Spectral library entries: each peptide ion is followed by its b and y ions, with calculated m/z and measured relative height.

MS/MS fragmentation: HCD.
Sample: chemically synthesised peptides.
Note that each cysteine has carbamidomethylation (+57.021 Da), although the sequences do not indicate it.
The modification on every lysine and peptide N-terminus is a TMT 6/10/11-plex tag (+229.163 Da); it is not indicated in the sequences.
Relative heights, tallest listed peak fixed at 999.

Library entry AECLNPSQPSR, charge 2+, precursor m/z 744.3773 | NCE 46
175.119 559 y1
262.151 50 y2
301.207 420 b1
359.204 390 y3
430.250 609 b2
487.262 70 y4
574.294 60 y5
590.281 999 b3
671.347 350 y6
703.365 460 b4
785.390 120 y7
817.408 729 b5
898.474 80 y8
914.460 40 b6
1001.492 40 b7
1058.505 110 y9
1129.551 10 b8
1187.547 60 y10

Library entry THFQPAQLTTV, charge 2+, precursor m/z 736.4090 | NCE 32
219.134 130 y2
320.182 30 y3
331.218 30 b1
420.732 100 b5(2+)
433.266 10 y4
456.250 410 b6(2+)
468.277 100 b2
520.280 999 b7(2+)
561.324 10 y5
576.822 290 b8(2+)
615.345 160 b3
627.346 50 b9(2+)
632.361 20 y6
677.869 10 b10(2+)
729.414 30 y7
743.404 639 b4
840.457 10 b5
911.494 120 b6
1039.552 100 b7
1152.636 50 b8
1253.684 10 b9

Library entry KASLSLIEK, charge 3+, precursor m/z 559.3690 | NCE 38
294.218 120 b1(2+)
309.705 20 y3(2+)
329.736 110 b2(2+)
373.252 519 b3(2+)
376.276 509 y1
429.794 370 b4(2+)
473.310 999 b5(2+)
505.318 739 y2
529.852 739 b6(2+)
586.394 320 b7(2+)
587.428 80 b1
618.402 500 y3
650.916 220 b8(2+)
658.465 30 b2
745.497 80 b3
818.518 280 y5
858.581 60 b4
931.603 60 y6
945.613 110 b5
1018.635 60 y7
1058.697 90 b6
1089.672 50 y8
1171.781 40 b7
1300.824 30 b8